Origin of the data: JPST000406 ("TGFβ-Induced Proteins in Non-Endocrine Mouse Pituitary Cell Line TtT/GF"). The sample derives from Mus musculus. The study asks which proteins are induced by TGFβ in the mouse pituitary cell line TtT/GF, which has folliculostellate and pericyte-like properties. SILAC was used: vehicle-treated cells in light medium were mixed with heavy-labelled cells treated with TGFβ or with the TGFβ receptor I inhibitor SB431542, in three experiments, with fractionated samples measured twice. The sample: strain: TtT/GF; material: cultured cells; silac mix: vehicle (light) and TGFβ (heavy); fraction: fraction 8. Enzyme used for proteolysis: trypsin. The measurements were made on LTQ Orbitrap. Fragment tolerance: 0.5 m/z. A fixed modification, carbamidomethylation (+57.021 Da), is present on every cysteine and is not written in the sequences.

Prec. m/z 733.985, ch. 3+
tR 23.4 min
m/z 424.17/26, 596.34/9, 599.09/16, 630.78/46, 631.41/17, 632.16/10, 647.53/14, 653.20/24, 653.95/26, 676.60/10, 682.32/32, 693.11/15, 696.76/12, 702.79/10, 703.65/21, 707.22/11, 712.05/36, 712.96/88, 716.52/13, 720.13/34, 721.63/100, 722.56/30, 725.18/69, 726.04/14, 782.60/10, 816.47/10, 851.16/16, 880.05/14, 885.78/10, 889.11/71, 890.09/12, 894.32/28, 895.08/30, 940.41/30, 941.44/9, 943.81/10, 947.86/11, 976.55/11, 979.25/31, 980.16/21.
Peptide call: LEAVSHTSDM[+15.9949]HCGYGDSPSK[+6.0201] 95%
Modifications: oxidation on M10 and a heavy SILAC label on K20
Molecular formula: C83[13C]6H136N26O35S2
Cleavages seen: 11 of 19
Protein's organism: Mus musculus
Observed mass: 2198.933 Da
Residues the ladder does not order: L1-E2, T7-D9, M10-H11, G15-D16, S17-K20
Fragment annotation:
m/z 424.17/26 y4, 596.34/9 y6, 599.09/16 unknown, 630.78/46 y11^2+, 631.41/17 unknown, 632.16/10 unknown, 647.53/14 unknown, 653.20/24 unknown, 653.95/26 unknown, 676.60/10 unknown, 682.32/32 unknown, 693.11/15 b12^2+, 696.76/12 unknown, 702.79/10 unknown, 703.65/21 unknown, 707.22/11 unknown, 712.05/36 unknown, 712.96/88 unknown, 716.52/13 unknown, 720.13/34 unknown, 721.63/100 b13^2+, 722.56/30 unknown, 725.18/69 unknown, 726.04/14 unknown, 782.60/10 y14^2+, 816.47/10 y8, 851.16/16 y15^2+, 880.05/14 b16-18^2+, 885.78/10 unknown, 889.11/71 b16^2+, 890.09/12 unknown, 894.32/28 y16^2+, 895.08/30 unknown, 940.41/30 b9, 941.44/9 b9 isotope, 943.81/10 y17^2+, 947.86/11 unknown, 976.55/11 y9, 979.25/31 y18^2+, 980.16/21 unknown.